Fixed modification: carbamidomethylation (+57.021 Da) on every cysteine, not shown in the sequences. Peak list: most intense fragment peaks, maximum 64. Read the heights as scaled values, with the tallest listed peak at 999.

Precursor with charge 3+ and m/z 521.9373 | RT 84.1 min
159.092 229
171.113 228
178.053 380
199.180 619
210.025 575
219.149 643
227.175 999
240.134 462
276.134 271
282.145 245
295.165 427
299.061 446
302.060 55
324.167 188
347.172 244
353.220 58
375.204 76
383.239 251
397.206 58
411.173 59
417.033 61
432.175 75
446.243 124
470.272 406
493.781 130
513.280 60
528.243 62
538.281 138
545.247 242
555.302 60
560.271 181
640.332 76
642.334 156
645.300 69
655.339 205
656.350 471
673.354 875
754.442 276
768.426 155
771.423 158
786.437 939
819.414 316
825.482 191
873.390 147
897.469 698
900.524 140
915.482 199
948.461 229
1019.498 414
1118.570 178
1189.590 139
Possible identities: {"VFQAVAEYWSHVK": "99%"}
Theoretical neutral mass: 1562.7882 Da
Precursor mass error: +1.2 ppm
Bond coverage: 8 of 12
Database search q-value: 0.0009
Order not fixed by the main ion series: V1-Q3, H11-K13
Peaks accounted for: y3 383.239; y4 470.272; y5 656.350; y6 819.414; y7 948.461; y8 1019.498; y9 1118.570; y10 1189.590; y10(3+) 397.206; b3 375.204; b4 446.243; a2 219.149; SHV internal 324.167; FQA internal 347.172; immonium W 159.092

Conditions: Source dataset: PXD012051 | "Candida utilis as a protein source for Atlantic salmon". Species: Salmo salar. Sample conditions: material: blood plasma. Protein cleavage by trypsin. The experiment used Q Exactive as its mass spectrometer.